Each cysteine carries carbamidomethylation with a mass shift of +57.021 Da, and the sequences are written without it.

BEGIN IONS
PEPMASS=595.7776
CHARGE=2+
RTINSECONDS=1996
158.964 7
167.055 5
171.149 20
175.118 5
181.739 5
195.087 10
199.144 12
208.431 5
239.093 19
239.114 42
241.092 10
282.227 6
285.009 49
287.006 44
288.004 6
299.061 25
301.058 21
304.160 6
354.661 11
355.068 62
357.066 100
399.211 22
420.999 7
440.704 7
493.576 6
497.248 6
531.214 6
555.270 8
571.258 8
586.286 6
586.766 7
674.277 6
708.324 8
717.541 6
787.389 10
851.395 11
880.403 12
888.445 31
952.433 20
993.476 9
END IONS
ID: THTGITM(+15.99)EER (confidence 0.90)
Formula: C47H79N15O19S; Mass error: +0.8 ppm; Share of listed intensity explained: 15%; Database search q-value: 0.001; Observed mass: 1189.541 Da; Order not fixed by the main ion series: T1-H2, G4-E8
Assigned peaks:
y1 175.118
b2 239.114
y2 304.160
precursor-H2O²⁺ 586.766
y7-CH4SO 787.389
y7 851.395
y8 952.433

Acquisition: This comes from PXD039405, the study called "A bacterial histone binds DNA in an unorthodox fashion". The sample: organism: Bdellovibrio bacteriovorus; material: cells; extract: whole cell extract; method: Q Exactive, HCD, 120 min gradient. The digest was prepared with trypsin. Precursor fragmentation: HCD.